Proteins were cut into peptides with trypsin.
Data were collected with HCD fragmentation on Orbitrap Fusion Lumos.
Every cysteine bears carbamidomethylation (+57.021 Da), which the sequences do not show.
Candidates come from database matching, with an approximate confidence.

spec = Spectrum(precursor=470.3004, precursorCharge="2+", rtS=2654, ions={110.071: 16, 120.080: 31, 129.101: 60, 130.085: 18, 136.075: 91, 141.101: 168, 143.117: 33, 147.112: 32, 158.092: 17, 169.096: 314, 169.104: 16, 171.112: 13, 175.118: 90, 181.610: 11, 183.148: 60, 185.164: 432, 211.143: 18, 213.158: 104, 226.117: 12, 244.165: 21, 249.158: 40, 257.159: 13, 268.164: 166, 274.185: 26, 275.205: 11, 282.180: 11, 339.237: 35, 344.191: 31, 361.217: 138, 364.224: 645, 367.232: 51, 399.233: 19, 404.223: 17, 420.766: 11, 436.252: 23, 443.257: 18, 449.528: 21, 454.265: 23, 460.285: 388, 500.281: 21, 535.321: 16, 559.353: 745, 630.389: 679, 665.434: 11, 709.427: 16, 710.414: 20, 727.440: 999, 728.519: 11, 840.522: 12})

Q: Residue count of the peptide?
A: 9 residues in total.

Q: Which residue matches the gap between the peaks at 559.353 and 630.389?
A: A difference of 71.036 is observed; it matches alanine (A), residue mass 71.037.

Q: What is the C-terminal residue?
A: Arginine, i.e. R.

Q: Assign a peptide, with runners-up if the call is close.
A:
#1 VLPAVVSVR - confident, 99%

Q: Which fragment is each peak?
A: [(727.440, "y7"), (559.353, "y5"), (630.389, "y6"), (364.224, "y7++"), (185.164, "a2"), (460.285, "y4"), (169.096, "internal PA"), (141.101, "internal PA-CO"), (268.164, "internal PAV"), (361.217, "y3"), (213.158, "b2"), (175.118, "y1"), (183.148, "internal LP-CO"), (367.232, "internal PAVV"), (143.117, "internal AV-CO"), (344.191, "y3-NH3"), (274.185, "y2"), (454.265, "internal PAVVS"), (710.414, "y7-NH3"), (443.257, "y4-NH3"), (211.143, "internal LP"), (158.092, "y1-NH3"), (709.427, "y7-H2O"), (257.159, "y2-NH3"), (171.112, "internal AV"), (840.522, "y8"), (420.766, "y8++"), (282.180, "internal LPA")]

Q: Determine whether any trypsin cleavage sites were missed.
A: No missed sites.